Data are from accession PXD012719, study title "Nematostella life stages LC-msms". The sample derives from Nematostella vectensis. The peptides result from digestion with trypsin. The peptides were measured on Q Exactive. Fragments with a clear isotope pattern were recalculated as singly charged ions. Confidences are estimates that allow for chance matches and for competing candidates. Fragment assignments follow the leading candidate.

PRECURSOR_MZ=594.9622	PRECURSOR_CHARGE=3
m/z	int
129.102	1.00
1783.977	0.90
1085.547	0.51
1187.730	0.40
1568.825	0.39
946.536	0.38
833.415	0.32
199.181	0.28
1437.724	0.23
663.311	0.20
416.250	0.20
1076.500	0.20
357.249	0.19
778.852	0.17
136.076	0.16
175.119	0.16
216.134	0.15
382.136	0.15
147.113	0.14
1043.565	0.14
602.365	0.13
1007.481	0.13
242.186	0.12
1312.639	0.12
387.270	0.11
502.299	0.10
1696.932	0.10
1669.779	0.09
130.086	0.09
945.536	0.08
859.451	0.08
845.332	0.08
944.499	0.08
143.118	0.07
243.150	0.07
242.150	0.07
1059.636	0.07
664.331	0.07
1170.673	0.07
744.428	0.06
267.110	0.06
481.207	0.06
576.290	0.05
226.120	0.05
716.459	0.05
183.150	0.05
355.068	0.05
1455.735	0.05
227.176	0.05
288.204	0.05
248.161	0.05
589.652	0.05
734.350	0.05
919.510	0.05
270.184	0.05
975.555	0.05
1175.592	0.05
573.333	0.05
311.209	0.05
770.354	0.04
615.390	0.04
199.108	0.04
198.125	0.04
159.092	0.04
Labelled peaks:
147.113,y1 +K
248.161,y2 +T
416.250,y4 +PA
576.290,y5 +C(cam)
663.311,y6 +S
1076.500,y10
1175.592,y11 +V
1312.639,y12 +H
778.852,y14++ +DE
1669.779,y15 +I
227.176,b2 +II
1007.481,b9
129.102,y1-H2O
130.086,y1-NH3
770.354,y14-NH3++
199.181,a2
382.136,int. DEH
481.207,int. DEHV
ID: IIDEHVGENISC(cam)PATK
Reliability: 0.99
Formula: C75H123N21O27S
Theoretical neutral mass: 1781.8618 Da
Precursor error: +1.7 ppm
Explained intensity: 33%
Bonds covered: 11 of 15
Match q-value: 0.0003
From protein: RBR-type E3 ubiquitin transferase (NEMVEDRAFT_v1g235509, A7SI45)
Protein positions: 173-188
Taxon: Nematostella vectensis
Precursor neutral mass: 1781.865 Da